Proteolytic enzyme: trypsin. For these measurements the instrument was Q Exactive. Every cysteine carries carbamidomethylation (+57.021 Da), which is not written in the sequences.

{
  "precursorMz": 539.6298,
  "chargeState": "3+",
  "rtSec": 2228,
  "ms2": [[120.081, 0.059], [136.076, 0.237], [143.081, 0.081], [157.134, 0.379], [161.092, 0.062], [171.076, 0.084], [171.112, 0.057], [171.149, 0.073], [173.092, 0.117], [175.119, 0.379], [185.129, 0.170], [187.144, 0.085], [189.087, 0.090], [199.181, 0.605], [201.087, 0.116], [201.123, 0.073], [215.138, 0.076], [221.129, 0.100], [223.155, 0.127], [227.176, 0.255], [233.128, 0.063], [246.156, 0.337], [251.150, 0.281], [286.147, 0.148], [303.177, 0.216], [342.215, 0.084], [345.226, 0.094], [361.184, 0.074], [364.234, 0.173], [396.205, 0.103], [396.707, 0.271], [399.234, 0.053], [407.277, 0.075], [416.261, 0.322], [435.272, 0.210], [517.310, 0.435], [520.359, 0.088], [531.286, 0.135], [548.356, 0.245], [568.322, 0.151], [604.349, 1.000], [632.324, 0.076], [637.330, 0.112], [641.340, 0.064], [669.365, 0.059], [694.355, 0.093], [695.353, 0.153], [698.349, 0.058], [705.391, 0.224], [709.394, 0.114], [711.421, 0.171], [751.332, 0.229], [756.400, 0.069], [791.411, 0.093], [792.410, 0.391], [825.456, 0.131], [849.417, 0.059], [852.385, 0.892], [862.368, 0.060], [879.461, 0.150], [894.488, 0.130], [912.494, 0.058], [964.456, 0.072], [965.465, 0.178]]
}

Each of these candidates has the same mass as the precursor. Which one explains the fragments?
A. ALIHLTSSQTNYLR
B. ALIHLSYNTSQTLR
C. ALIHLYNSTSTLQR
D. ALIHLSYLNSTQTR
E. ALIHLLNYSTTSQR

The answer is C.

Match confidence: almost certain
Ion assignments: 136.08 = imm(Y); 157.13 = a2; 161.09 = int. ST-CO; 171.08 = int. ST-H2O; 175.12 = y1; 185.13 = b2; 187.14 = int. TL-CO; 189.09 = int. ST; 215.14 = int. TL; 223.16 = int. IH-CO; 251.15 = int. IH; 286.15 = y2-NH3; 303.18 = y2; 364.23 = int. LIH; 399.23 = y3-NH3; 407.28 = a4; 416.26 = y3; 435.27 = b4; 517.31 = y4; 520.36 = a5; 548.36 = b5; 604.35 = y5; 705.39 = y6; 711.42 = b6; 792.41 = y7; 825.46 = b7; 894.49 = b8-H2O; 912.49 = b8
Another precursor seems to contribute: ILTFNEDAR, 2+, precursor 539.78. Ions: 227.18 = b2; 246.16 = y2; 361.18 = y3; 751.33 = y6; 852.39 = y7; 965.47 = y8